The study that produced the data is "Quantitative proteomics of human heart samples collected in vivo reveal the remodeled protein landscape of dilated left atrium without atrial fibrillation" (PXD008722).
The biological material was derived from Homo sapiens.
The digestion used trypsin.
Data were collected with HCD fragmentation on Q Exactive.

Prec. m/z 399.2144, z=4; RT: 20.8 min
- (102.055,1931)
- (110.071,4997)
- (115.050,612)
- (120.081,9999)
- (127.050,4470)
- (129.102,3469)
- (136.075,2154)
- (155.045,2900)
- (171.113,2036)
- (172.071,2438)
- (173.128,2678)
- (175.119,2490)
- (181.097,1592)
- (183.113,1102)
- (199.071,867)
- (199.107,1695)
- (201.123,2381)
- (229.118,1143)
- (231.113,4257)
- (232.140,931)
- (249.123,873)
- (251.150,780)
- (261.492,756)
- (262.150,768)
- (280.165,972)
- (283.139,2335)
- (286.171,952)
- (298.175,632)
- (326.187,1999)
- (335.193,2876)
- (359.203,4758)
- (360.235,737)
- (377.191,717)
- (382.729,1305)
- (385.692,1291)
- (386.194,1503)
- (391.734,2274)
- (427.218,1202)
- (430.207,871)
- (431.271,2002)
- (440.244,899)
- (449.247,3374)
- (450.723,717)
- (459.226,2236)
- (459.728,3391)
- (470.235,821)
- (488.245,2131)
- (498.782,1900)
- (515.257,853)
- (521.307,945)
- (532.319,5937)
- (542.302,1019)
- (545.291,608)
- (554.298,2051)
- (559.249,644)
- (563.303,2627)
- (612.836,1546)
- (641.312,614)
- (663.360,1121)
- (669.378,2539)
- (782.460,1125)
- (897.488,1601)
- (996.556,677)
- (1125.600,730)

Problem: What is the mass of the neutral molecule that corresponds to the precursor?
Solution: The m/z less the proton mass (1.00728), all multiplied by 4, is 1592.828 Da.

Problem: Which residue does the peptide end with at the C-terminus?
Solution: Residue: arginine (R).

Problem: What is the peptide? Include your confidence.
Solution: GNPTVEVDLHTAKGR
Match probability: 99%

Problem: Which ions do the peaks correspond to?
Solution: 175.119 -> y1 | 232.140 -> y2 | 360.235 -> y3 | 431.271 -> y4 | 532.319 -> y5 | 669.378 -> y6 | 335.193 -> y6(2+) | 782.460 -> y7 | 391.734 -> y7(2+) | 261.492 -> y7(3+) | 897.488 -> y8 | 449.247 -> y8(2+) | 996.556 -> y9 | 498.782 -> y9(2+) | 1125.600 -> y10 | 563.303 -> y10(2+) | 612.836 -> y11(2+) | 663.360 -> y12(2+) | 172.071 -> b2 | 326.187 -> y6-H2O(2+) | 382.729 -> y7-H2O(2+) | 440.244 -> y8-H2O(2+) | 554.298 -> y10-H2O(2+) | 155.045 -> b2-NH3 | 171.113 -> int. PT-CO | 173.128 -> int. TV-CO | 181.097 -> int. PT-H2O | 183.113 -> int. TV-H2O | 199.107 -> int. PT | 201.123 -> int. TV | 229.118 -> int. VE | 251.150 -> int. LH | 280.165 -> int. PTV-H2O | 298.175 -> int. PTV | 427.218 -> int. PTVE | 641.312 -> int. PTVEVD | 102.055 -> E immonium | 110.071 -> H immonium

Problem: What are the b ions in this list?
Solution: b2.